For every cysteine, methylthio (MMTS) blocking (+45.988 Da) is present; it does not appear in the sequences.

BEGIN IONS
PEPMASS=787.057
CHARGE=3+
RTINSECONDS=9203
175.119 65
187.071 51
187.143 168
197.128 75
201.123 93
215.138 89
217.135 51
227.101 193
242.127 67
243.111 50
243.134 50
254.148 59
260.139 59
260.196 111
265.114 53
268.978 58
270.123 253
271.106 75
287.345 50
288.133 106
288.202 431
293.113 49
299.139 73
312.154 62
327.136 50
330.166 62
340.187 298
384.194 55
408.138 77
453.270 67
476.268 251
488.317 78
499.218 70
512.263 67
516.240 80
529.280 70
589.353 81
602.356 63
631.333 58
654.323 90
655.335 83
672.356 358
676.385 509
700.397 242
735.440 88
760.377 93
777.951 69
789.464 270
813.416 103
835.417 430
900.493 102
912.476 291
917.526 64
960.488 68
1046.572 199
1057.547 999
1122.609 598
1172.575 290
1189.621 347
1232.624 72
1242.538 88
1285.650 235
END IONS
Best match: KDDLSIYYEDAEQLSLSELK (confidence 99%)
Modified residues: none; Molecular formula: C104H163N23O39; Protein: LETM1 domain-containing protein YLH47, mitochondrial (YLH47, Q06493); Taxon: Saccharomyces cerevisiae; Observed mass: 2358.149 Da
Labelled peaks:
227.101	b2-NH3
260.196	y2
312.154	int LSE-H2O
330.166	int LSE
408.138	int YED
476.268	y4
589.353	y5
655.335	b6-NH3
672.356	b6
676.385	y6
789.464	y7
835.417	b7
900.493	y8-NH3
917.526	y8
1046.572	y9
1232.624	y11
1242.538	b10

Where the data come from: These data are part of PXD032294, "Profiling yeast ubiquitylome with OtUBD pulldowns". Sample source (organism): Saccharomyces cerevisiae. Proteolysis: trypsin. The instrument in this experiment was Q Exactive.